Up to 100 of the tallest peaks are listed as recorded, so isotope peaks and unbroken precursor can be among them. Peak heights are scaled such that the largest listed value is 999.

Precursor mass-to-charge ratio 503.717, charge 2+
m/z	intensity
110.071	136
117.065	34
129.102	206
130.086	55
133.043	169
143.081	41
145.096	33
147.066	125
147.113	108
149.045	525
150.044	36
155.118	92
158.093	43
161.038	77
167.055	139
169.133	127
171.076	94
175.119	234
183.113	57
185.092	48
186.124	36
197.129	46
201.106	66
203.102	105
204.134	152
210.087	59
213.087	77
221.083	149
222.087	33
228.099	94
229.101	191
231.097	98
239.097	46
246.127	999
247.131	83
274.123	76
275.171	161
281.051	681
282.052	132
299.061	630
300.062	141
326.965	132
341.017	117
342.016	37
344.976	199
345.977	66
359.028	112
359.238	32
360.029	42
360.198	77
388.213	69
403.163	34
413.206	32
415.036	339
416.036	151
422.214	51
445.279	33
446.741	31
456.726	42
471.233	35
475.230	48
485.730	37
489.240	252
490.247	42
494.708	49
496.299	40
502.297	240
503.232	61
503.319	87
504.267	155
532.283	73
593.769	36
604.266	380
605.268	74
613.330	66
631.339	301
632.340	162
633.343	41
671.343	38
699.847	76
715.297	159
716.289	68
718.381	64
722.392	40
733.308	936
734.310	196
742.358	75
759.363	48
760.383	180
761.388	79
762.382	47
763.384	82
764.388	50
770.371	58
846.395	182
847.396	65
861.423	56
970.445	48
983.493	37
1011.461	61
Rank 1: C[Carbamidomethyl]LEDENAR (almost certain)
Calculated monoisotopic mass: 1005.4186 Da
Backbone bonds with an ion: 6 of 7
Protein: Desmoplakin (DSP, E1BKT9)
Position in protein: 1509-1516
Organism: Bos taurus
Residues the ladder does not order: N6-A7
Annotated peaks: 133.043 a1; 158.093 y1-NH3; 175.119 y1; 246.127 a2; 247.131 a2 isotope; 274.123 b2; 360.198 y3; 403.163 b3; 471.233 y4-H2O; 489.240 y4; 490.247 y4 isotope; 494.708 prec-H2O++; 604.266 y5; 605.268 y5 isotope; 715.297 y6-H2O; 716.289 y6-NH3; 733.308 y6; 734.310 y6 isotope; 846.395 y7; 847.396 y7 isotope
Probable second peptide in the scan: GSTEEGGLAGK/2 at m/z 503.25, with 147.113 y1; 204.134 y2; 275.171 y3; 445.279 y5; 502.297 y6; 631.339 y7; 760.383 y8; 861.423 y9

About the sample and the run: Organism: Bos taurus. Sample conditions: strain: Holstein; material: rumen epithelium. Digestion enzyme: trypsin. The fragmentation method was HCD, and the measurements were made on Q Exactive HF.